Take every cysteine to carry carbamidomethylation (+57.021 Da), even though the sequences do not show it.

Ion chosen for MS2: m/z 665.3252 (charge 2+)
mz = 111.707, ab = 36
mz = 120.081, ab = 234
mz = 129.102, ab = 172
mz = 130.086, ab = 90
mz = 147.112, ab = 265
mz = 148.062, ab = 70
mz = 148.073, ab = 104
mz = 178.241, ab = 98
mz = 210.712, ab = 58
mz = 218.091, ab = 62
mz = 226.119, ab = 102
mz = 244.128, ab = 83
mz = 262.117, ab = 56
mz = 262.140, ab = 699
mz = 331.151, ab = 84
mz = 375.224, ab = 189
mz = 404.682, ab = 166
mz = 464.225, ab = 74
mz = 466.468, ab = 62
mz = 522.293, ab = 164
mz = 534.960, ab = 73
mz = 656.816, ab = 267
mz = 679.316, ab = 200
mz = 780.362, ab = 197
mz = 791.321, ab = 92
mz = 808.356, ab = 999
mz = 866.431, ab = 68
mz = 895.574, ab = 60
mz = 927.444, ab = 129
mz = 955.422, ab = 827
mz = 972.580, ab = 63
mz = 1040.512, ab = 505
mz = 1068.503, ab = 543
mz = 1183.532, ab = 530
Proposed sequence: RGYSSQEFIDK (99%)
PTMs: none
Chemical formula: C58H88N16O20
Calculated mass: 1328.6361 Da
Intensity explained: 85%
Bonds covered: 6 of 10
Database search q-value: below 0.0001
Protein: Alpha-1,4 glucan phosphorylase (pygl-1, Q9N5U1)
Location: 762-772
Protein's organism: Caenorhabditis elegans
Explained peaks: 120.081 F immonium, 129.102 y1-H2O, 130.086 y1-NH3, 147.112 y1, 244.128 y2-H2O, 262.140 y2, 375.224 y3, 404.682 b7++, 464.225 b4, 522.293 y4, 656.816 parent-NH3++, 679.316 b6, 780.362 a7, 808.356 b7, 866.431 y7, 955.422 b8, 1040.512 a9, 1068.503 b9, 1183.532 b10

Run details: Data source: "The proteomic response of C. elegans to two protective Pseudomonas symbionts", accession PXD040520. In terms of species, the sample is from Caenorhabditis elegans. The study asks how two protective Pseudomonas isolates from the natural C. elegans microbiota change the host proteome. Wild-type worms were raised on peptone-free medium plates with lawns of P. lurida MYb11, P. fluorescens MYb115 or the control E. coli OP50, and were harvested as young adults, with four biological replicates per diet. Recorded for this sample: material: whole body; genotype: wild type; treatment: Pseudomonas lurida MYb11; time: 12 h post L4 (young adult); medium: peptone-free medium plates. enzyme=trypsin. The peptide ions were fragmented by HCD; the mass spectrometer was Orbitrap Fusion Lumos.